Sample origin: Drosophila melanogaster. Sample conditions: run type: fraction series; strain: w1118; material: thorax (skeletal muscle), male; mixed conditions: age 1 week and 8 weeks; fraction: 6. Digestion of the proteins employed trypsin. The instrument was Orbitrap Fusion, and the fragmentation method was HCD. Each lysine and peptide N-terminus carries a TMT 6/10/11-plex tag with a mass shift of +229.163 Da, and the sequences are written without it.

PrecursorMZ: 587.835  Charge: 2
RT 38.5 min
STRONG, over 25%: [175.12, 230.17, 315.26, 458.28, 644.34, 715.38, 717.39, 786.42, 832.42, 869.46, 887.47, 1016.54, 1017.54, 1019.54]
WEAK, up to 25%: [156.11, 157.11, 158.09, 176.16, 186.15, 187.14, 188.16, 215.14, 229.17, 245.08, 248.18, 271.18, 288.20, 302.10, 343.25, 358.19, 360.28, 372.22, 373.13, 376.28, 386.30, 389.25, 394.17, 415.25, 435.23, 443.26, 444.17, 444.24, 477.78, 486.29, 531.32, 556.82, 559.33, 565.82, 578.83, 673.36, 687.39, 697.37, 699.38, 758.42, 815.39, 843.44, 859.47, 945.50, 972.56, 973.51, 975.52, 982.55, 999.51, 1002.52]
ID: IDEGAATLR, probability 99%
Elemental formula: C47[13C]4H88N13[15N]O17
Intensity explained: 70%
Cleavages seen: 7 of 8
Organism: Drosophila melanogaster
Observed mass: 1173.655 Da
Peak annotations: 157.11 -> y1-18, 158.09 -> y1-17, 175.12 -> y1, 187.14 -> int. TL-28, 215.14 -> int. TL, 230.17 -> intact tag, 245.08 -> int. DE, 271.18 -> y2-17, 288.20 -> y2, 302.10 -> int. DEG, 315.26 -> a1, 343.25 -> b1, 372.22 -> y3-17, 373.13 -> int. DEGA, 389.25 -> y3, 443.26 -> y4-17, 458.28 -> b2, 531.32 -> y5, 559.33 -> a3, 578.83 -> precursor-18^2+, 644.34 -> b4, 687.39 -> a5, 697.37 -> b5-18, 699.38 -> y7-18, 715.38 -> b5, 717.39 -> y7, 758.42 -> a6, 786.42 -> b6, 815.39 -> y8-17, 832.42 -> y8, 859.47 -> a7, 869.46 -> b7-18, 887.47 -> b7, 982.55 -> b8-18